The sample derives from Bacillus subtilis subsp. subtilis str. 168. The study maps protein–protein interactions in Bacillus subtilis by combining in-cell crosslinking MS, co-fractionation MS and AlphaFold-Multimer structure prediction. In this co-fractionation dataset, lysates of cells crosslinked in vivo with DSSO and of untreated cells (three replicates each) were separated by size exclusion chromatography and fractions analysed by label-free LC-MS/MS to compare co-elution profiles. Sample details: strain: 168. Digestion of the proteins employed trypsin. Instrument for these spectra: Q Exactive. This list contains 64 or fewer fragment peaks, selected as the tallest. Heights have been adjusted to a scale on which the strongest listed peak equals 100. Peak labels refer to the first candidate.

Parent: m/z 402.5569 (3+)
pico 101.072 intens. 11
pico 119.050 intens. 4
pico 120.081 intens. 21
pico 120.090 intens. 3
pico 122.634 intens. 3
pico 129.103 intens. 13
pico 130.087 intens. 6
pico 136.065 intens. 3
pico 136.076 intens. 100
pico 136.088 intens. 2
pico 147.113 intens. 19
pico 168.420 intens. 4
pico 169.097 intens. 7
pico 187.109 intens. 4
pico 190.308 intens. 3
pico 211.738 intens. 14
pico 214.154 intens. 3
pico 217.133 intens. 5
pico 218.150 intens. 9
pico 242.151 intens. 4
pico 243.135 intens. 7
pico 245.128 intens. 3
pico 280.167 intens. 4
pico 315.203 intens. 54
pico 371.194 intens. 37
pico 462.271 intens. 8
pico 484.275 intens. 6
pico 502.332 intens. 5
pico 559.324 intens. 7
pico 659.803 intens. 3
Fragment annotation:
mz,ion
147.113,y1
218.150,y2
315.203,y3
462.271,y4
559.324,y5
280.167,y5(2+)
243.135,b2
371.194,b3
484.275,b4
129.103,y1-H2O
130.087,y1-NH3
169.097,int. PA
214.154,int. QL-CO
217.133,int. PF-CO
242.151,int. QL
245.128,int. PF
101.072,imm Q
120.081,imm F
136.076,imm Y
Likeliest peptide: IEQLYPFPAK 99%
Mods: none
Theoretical neutral mass: 1204.6492 Da
Cleavages seen: 8 of 9
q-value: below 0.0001
Species: Bacillus subtilis
Residues whose order the peaks leave open: I1-E2